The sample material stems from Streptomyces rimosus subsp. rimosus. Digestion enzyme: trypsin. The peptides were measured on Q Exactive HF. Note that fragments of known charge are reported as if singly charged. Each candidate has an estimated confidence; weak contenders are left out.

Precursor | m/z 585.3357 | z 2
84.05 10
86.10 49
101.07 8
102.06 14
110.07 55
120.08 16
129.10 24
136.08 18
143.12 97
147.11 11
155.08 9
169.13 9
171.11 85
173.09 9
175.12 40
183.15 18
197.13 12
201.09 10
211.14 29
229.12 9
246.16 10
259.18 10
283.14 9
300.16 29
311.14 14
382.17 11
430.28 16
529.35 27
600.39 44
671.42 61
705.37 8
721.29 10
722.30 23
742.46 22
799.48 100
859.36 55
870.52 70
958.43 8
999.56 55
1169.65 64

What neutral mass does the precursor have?
1168.657 Da, which is the difference m/z − 1.00728 multiplied by 2.

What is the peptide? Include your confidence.
AVEAGAAAVLAAR (confident)

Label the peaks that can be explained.
- Imm-E-H2O, 84.05
- Imm-L/I, 86.10
- Imm-E, 102.06
- a2, 143.12
- b2, 171.11
- internal EA-CO, 173.09
- y1, 175.12
- internal EA, 201.09
- internal VE, 229.12
- y2, 246.16
- b3, 300.16
- y4, 430.28
- y5, 529.35
- y6, 600.39
- y7, 671.42
- y8, 742.46
- y9, 799.48
- y10, 870.52
- y11, 999.56

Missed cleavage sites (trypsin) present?
None present.

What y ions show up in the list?
y1, y2, y4, y5, y6, y7, y8, y9, y10 and y11.

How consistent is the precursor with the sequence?
theoretical_mz=585.3355; error=+0.4 ppm.